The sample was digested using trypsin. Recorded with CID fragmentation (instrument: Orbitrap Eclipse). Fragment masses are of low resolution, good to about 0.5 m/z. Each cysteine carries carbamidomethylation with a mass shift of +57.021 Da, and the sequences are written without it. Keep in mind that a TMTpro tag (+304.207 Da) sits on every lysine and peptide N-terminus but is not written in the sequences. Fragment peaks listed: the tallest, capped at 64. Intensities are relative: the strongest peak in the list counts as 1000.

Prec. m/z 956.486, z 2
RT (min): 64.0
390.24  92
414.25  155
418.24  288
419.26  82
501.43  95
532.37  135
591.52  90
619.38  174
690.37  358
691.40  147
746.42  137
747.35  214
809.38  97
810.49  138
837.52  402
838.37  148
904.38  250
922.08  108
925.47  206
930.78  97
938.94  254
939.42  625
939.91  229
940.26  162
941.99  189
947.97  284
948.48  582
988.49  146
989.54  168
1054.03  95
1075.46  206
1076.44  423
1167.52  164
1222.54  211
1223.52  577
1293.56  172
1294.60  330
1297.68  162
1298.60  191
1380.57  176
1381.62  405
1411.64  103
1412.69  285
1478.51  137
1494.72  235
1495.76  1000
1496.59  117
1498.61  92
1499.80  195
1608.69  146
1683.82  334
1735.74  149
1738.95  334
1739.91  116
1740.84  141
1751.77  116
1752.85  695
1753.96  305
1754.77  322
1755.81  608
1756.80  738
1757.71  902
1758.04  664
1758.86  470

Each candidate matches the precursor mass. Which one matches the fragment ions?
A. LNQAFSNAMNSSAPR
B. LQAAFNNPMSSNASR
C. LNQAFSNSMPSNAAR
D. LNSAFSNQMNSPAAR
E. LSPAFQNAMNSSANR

D

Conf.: almost certain
Peak identities:
ion	m/z
a1	390.24
y4	414.25
b1	418.24
b1 iso1	419.26
y5	501.43
b2	532.37
a3	591.52
b3	619.38
b4	690.37
b4 iso1	691.40
y7	746.42
a5	809.38
b5	837.52
b5 iso1	838.37
y9	988.49
y10	1075.46
y11	1222.54
y12	1293.56
b9	1297.68
y13	1380.57
b10	1411.64
y14	1494.72
b11	1498.61